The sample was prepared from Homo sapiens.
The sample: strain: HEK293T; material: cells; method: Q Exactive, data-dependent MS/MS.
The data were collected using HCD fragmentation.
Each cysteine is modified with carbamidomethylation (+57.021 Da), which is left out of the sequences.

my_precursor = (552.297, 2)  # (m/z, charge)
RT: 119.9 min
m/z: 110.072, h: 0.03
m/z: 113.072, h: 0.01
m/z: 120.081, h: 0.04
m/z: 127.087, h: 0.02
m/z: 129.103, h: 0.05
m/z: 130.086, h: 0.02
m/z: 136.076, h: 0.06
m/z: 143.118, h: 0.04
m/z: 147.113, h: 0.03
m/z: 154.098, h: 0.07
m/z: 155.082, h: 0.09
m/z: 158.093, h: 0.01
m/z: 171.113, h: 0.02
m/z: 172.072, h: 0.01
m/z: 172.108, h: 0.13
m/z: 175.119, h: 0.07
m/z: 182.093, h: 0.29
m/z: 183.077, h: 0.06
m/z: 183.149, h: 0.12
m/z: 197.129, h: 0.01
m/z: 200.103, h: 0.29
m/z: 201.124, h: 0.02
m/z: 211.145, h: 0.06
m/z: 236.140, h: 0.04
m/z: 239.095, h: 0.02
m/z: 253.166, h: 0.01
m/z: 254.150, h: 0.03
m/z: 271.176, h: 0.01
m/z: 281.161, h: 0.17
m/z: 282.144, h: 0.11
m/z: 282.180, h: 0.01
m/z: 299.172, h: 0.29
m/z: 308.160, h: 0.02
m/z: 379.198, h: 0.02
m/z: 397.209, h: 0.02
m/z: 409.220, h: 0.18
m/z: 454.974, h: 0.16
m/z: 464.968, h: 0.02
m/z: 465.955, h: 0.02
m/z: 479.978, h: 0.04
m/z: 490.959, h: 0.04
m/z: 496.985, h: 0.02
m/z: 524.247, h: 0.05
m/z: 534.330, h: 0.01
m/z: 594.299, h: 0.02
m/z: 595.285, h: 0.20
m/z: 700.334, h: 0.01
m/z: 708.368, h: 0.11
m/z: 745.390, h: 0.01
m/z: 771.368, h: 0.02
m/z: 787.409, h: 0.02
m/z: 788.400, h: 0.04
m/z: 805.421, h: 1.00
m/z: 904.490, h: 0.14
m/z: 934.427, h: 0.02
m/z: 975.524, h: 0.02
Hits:
- QAVPLADSFR (prob. 99%)
Elemental formula: C49H78N14O15 | Calculated monoisotopic mass: 1102.5771 Da | Protein's organism: Homo sapiens | Residues the ladder does not order: S8-F9
Explained peaks: [(120.081, "F immonium"), (143.118, "int AV-CO"), (158.093, "y1-NH3"), (171.113, "int AV"), (172.108, "a2"), (175.119, "y1"), (182.093, "b2-H2O"), (183.077, "b2-NH3"), (183.149, "int PL-CO"), (197.129, "int VP"), (200.103, "b2"), (211.145, "int PL"), (271.176, "a3"), (281.161, "b3-H2O"), (282.144, "b3-NH3"), (282.180, "int PLA"), (299.172, "b3"), (379.198, "b4-NH3"), (397.209, "int PLAD"), (409.220, "y3"), (524.247, "y4"), (595.285, "y5"), (708.368, "y6"), (787.409, "y7-H2O"), (788.400, "y7-NH3"), (805.421, "y7"), (904.490, "y8"), (975.524, "y9")]